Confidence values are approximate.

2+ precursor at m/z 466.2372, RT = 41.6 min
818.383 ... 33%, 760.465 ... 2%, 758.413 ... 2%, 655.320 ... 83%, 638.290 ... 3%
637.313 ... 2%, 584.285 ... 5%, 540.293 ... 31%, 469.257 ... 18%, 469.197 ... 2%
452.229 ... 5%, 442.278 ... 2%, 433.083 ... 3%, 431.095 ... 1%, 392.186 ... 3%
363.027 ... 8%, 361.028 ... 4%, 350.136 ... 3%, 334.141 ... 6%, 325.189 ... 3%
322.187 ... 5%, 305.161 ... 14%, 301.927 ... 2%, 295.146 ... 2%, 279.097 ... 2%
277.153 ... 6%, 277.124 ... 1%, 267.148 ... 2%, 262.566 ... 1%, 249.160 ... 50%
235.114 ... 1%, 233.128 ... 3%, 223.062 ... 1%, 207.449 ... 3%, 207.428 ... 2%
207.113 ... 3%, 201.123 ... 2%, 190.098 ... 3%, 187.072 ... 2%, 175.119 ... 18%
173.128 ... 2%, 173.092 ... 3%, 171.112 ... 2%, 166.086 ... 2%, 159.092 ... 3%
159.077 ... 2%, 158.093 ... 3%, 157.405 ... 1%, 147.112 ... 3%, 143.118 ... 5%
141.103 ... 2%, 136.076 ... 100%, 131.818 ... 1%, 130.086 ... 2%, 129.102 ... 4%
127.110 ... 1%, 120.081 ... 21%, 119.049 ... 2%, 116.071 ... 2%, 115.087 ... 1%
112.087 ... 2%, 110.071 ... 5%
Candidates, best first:
1) LYDAFFR (0.98)
Molecular formula: C46H62N10O11 | Calculated mass: 930.4600 Da | Precursor mass error: -0.1 ppm | Share of listed intensity explained: 81% | Backbone bonds with an ion: 6 of 6 | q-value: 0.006
Peak annotations:
175.119 → y1
322.187 → y2
469.257 → y3
540.293 → y4
655.320 → y5
818.383 → y6
277.153 → b2
392.186 → b3
158.093 → y1-NH3
305.161 → y2-NH3
452.229 → y3-NH3
637.313 → y5-H2O
638.290 → y5-NH3
249.160 → a2
159.077 → internal-DA-CO
187.072 → internal-DA
267.148 → internal-FF-CO
279.097 → internal-YD
295.146 → internal-FF
334.141 → internal-DAF
350.136 → internal-YDA
112.087 → imm R-NH3
120.081 → imm F
136.076 → imm Y

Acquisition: Digestion protease: trypsin. Mass spectrometer Q Exactive, fragmentation HCD.